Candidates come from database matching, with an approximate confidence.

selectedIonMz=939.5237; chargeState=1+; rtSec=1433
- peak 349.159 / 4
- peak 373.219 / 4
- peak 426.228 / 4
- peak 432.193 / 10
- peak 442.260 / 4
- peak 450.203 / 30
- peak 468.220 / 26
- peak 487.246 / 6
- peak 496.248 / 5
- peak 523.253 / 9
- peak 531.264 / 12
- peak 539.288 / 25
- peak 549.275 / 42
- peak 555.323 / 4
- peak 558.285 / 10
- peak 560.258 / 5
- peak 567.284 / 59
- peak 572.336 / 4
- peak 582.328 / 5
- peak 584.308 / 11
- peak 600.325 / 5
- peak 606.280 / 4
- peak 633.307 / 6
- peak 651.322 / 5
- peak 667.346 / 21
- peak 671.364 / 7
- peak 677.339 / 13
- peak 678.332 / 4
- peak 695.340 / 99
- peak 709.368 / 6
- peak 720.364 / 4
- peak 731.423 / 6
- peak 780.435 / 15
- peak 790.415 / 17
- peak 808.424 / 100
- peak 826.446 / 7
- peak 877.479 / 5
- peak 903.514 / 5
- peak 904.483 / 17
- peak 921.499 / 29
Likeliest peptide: HAASTVQIL
Confidence in the match: 99%
Other possibilities: none found
Chemical formula: C41H70N12O13 | Error: -2.2 ppm | Bond coverage: 5 of 8 | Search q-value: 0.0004 | Neutral mass: 938.516 Da | Residues whose order the peaks leave open: H1-A2, A3-T5
Identified fragments:
- 731.423: y7
- 468.220: b5
- 567.284: b6
- 695.340: b7
- 808.424: b8
- 349.159: b4-H2O
- 450.203: b5-H2O
- 549.275: b6-H2O
- 790.415: b8-H2O
- 539.288: a6
- 667.346: a7
- 780.435: a8
- 921.499: parent-H2O
- 442.260: internal TVQI

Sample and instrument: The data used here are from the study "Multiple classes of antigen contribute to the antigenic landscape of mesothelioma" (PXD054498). The sample was sourced from Homo sapiens. Sample conditions: material: pleural effusion cells; clinical group: epithelioid malignant pleural mesothelioma; extract: HLA class I peptides (W6/32 immunoprecipitation). Sample preparation did not include digestion with a protease. The instrument used was Bruker Daltonics timsTOF series.